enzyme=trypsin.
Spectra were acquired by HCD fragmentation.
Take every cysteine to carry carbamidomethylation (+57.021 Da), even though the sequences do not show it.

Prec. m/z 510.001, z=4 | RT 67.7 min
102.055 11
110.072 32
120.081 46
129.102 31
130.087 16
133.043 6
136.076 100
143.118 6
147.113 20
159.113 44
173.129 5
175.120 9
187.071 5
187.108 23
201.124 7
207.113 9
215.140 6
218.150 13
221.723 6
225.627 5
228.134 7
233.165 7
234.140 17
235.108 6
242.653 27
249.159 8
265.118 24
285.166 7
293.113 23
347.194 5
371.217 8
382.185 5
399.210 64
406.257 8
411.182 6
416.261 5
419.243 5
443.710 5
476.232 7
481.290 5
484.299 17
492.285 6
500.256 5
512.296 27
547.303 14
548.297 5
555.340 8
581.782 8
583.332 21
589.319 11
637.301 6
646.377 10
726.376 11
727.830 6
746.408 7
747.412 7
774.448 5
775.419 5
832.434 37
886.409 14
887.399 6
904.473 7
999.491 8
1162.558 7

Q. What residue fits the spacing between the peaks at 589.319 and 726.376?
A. They sit 137.057 apart, and that matches histidine (H) (residue mass 137.059).

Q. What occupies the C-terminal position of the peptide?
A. K, lysine.

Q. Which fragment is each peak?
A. 147.113 [y1] | 218.150 [y2] | 347.194 [y3] | 476.232 [y4] | 589.319 [y5] | 726.376 [y6] | 886.409 [y7] | 443.710 [y7²⁺] | 999.491 [y8] | 500.256 [y8²⁺] | 1162.558 [y9] | 581.782 [y9²⁺] | 727.830 [y11²⁺] | 285.166 [b2] | 399.210 [b3] | 512.296 [b4] | 583.332 [b5] | 129.102 [y1-H2O] | 130.087 [y1-NH3] | 201.124 [y2-NH3] | 637.301 [y10-H2O²⁺] | 382.185 [b3-NH3] | 371.217 [a3] | 484.299 [a4] | 555.340 [a5] | 207.113 [int AY-CO] | 228.134 [int NI] | 235.108 [int AY] | 265.118 [int YE-CO] | 293.113 [int YE] | 411.182 [int LCH] | 102.055 [immonium E] | 110.072 [immonium H] | 133.043 [immonium C(cam)] | 136.076 [immonium Y]

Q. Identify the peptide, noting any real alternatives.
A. RQNIAYEYLCHLEEAK
Certainty: 99%

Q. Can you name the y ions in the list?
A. y1, y2, y3, y4, y5, y6, y7, y8, y9 and y11.

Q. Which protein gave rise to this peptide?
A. Ras GTPase-activating-like protein IQGAP2 (IQGAP2, Q13576), residues 33 to 48.